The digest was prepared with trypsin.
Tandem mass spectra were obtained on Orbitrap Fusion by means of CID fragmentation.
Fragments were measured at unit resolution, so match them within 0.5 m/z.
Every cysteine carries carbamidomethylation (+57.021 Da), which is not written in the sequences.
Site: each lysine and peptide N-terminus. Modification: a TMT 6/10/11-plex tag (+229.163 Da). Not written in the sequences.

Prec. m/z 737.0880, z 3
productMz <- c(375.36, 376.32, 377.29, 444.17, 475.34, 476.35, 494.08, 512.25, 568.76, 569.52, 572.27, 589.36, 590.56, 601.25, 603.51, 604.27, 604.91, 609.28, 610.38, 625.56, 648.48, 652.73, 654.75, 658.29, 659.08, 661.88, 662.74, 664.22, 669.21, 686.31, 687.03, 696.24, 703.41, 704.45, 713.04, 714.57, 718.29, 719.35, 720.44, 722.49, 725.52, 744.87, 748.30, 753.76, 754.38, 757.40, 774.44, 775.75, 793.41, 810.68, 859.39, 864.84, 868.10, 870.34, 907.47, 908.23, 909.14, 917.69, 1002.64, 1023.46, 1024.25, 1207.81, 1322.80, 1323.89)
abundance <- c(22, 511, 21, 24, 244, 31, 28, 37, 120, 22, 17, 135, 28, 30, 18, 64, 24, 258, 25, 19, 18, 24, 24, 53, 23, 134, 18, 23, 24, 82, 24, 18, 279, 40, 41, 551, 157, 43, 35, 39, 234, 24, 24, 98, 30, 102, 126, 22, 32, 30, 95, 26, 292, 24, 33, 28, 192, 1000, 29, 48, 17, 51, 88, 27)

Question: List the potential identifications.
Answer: LEELPPDLADLANNVK - very high, 99%

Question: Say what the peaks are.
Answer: 376.32 [y1+] | 475.34 [y2+] | 589.36 [y3+] | 703.41 [y4+] | 774.44 [y5+] | 1002.64 [y7+] | 601.25 [b3+] | 714.57 [b4+] | 1023.46 [b7+] | 568.76 [b8++] | 1207.81 [b9+] | 1322.80 [b10+] | 661.88 [b10++] | 718.29 [b11++] | 753.76 [b12++] | 868.10 [b14++] | 917.69 [b15++] | 757.40 [y5-NH3+] | 793.41 [b5-H2O+] | 686.31 [y4-NH3+ or a4+] | 859.39 [b14-H2O++ or b14-NH3++] | 377.29 [y1+ 13C] | 476.35 [y2+ 13C] | 704.45 [y4+ 13C] | 1323.89 [b10+ 13C]

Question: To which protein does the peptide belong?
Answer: 26S proteasome non-ATPase regulatory subunit 2 (PAPYR_8540, A0ABQ8UAF9), residues 100 to 115.

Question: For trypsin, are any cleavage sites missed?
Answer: Missed sites: 0.